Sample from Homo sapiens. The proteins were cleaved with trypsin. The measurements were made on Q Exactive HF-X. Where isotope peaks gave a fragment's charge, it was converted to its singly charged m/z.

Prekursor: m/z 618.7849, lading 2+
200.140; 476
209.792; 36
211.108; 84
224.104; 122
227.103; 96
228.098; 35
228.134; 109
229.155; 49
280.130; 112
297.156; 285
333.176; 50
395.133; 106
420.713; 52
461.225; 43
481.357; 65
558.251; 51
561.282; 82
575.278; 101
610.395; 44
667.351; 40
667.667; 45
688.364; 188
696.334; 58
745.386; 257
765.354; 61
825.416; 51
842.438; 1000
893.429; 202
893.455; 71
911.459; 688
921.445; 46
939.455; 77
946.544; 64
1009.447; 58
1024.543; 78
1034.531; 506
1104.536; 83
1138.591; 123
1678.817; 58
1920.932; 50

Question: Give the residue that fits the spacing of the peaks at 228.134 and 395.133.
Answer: The observed gap, 166.999, agrees with the residue mass of serine (S) with phosphorylation, 166.998.

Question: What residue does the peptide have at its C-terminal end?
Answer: That is lysine (K).

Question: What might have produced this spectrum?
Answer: NIS(ph)PGLQNGEK
Confidence: 99%

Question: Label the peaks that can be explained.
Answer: 200.140 [a2], 211.108 [b2-NH3], 228.134 [b2], 297.156 [b3-H3PO4], 333.176 [y3], 395.133 [b3], 558.251 [y5-NH3], 575.278 [y5], 688.364 [y6], 745.386 [y7], 825.416 [y8-NH3], 842.438 [y8], 911.459 [y9-H3PO4], 1024.543 [y10-H3PO4]